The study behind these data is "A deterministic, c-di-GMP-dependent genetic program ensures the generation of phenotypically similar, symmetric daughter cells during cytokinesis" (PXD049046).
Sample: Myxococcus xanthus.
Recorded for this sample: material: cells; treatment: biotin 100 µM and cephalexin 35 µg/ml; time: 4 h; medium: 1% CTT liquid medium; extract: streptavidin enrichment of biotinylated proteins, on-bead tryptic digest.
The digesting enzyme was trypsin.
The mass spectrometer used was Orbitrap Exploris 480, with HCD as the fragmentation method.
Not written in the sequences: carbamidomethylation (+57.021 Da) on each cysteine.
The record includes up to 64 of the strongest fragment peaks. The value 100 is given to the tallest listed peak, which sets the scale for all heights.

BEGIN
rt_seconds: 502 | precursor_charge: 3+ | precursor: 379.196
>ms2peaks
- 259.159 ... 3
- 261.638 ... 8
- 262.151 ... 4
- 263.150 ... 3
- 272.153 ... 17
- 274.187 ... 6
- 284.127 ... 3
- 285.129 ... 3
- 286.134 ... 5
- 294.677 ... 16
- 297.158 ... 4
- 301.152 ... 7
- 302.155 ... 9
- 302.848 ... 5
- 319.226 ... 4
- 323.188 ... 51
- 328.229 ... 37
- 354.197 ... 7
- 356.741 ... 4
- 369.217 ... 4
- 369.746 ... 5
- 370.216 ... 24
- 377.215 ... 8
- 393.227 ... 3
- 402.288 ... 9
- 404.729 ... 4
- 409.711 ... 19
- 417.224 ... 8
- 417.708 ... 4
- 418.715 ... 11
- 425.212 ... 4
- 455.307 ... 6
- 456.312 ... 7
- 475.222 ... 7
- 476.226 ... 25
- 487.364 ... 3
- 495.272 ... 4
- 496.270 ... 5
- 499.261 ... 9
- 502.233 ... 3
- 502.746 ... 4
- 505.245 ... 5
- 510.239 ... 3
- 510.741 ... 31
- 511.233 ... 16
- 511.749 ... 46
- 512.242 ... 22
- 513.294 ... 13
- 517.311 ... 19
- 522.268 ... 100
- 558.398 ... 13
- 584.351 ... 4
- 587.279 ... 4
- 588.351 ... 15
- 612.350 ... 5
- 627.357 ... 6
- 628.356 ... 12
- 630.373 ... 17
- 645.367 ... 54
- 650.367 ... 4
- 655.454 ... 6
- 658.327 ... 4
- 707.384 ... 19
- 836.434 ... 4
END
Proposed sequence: LADEGKPYSR [near certain, 99%]
Mods: none; Elemental formula: C49H78N14O17; Share of listed intensity explained: 33%; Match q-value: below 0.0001; Order taken from the database: S9-R10
Identified fragments: y4^2 = 261.638; y2 = 262.151; y6^2 = 354.197; y7-H2O^2 = 409.711; y7^2 = 418.715; y3 = 425.212; y8^2 = 476.226; y9-H2O^2 = 502.746; y4-NH3 = 505.245; y9^2 = 511.749; y4 = 522.268; y5 = 650.367; y6 = 707.384; y7 = 836.434